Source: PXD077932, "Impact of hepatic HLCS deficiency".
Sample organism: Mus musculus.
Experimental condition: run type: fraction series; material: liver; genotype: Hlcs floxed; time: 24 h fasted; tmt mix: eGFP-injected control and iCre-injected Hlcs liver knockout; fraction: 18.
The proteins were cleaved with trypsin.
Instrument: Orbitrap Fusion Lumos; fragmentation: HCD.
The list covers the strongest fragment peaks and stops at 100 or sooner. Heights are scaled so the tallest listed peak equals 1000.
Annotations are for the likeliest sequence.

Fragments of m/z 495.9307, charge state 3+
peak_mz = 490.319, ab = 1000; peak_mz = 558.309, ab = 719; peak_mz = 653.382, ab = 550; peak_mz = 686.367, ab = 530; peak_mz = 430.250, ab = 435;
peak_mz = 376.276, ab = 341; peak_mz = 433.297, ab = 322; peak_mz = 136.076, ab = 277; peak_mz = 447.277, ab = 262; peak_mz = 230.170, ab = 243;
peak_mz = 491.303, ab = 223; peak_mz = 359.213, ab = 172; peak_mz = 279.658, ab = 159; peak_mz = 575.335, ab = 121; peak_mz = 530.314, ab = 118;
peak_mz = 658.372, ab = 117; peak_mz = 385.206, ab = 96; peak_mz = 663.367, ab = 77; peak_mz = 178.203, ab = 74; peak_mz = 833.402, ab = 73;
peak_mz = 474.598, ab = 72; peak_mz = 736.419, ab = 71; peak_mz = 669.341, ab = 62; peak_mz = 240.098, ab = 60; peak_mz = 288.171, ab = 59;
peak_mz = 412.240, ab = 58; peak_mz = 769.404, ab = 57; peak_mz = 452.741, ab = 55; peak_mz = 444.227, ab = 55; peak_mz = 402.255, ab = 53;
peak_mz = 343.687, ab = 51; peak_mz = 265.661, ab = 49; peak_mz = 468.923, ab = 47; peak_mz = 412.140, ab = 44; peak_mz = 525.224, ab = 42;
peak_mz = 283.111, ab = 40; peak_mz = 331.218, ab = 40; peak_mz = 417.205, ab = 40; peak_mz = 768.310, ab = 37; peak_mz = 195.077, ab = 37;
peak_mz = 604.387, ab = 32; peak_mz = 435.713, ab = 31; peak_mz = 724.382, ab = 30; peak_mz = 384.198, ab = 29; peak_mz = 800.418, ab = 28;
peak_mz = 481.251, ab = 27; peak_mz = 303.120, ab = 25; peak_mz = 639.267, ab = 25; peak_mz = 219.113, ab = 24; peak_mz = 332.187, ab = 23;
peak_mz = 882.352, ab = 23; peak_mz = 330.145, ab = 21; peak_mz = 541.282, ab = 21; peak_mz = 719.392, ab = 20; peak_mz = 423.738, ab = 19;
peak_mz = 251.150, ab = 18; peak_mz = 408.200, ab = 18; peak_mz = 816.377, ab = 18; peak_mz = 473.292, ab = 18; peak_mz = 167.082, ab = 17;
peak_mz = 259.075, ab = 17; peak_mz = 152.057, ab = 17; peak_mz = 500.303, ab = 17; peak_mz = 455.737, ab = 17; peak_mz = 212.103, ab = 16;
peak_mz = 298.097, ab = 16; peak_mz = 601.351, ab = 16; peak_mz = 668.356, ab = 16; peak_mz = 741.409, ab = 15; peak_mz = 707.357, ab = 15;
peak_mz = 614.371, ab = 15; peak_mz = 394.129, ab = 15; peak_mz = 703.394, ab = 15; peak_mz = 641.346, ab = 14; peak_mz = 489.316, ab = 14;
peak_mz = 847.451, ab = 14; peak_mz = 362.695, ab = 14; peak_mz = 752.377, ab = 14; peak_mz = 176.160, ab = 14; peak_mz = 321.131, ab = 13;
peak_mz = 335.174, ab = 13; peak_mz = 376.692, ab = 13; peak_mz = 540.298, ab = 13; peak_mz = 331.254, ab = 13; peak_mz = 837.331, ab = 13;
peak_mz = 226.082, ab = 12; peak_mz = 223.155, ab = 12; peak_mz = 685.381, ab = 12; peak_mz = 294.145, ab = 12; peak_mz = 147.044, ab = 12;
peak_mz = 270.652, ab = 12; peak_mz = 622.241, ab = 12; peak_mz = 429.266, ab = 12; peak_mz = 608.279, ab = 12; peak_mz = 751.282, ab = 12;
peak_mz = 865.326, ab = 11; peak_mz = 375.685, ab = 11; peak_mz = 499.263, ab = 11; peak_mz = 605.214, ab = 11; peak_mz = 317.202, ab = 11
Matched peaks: y1 +K[+229.1629] at 376.276, y2 +G at 433.297, y3 +G at 490.319, y4 +Y at 653.382, y5 +M[+15.9949] at 800.418, b1 +[+229.1629]-E at 359.213, b2 +A at 430.250, b3 +Q at 558.309, b4 +Q at 686.367, b5 +M[+15.9949] at 833.402, y3-NH3 at 473.292, y5-CH4SO at 736.419, b2-H2O at 412.240, b3-H2O at 540.298, b3-NH3 at 541.282, b4-H2O at 668.356, b4-NH3 at 669.341, b5-CH4SO at 769.404, b5-NH3 at 816.377, a1 at 331.218, a2 at 402.255, a3 at 530.314, a4 at 658.372, prec-CH4SO^3 at 474.598, imm. Y at 136.076, tag ion at 230.170
Hits:
1. [+229.1629]-EAQQM[+15.9949]YGGK[+229.1629], probability 99%
PTMs: a TMT 6/10/11-plex tag on the N-terminus, oxidation on M5 and a TMT 6/10/11-plex tag on K9 | Matched intensity: 68% | Cleavages seen: 8 of 8 | Source protein: Prostaglandin E synthase 2 (Ptges2, Q8BWM0) | Observed mass: 1484.770 Da | Residues the ladder does not order: none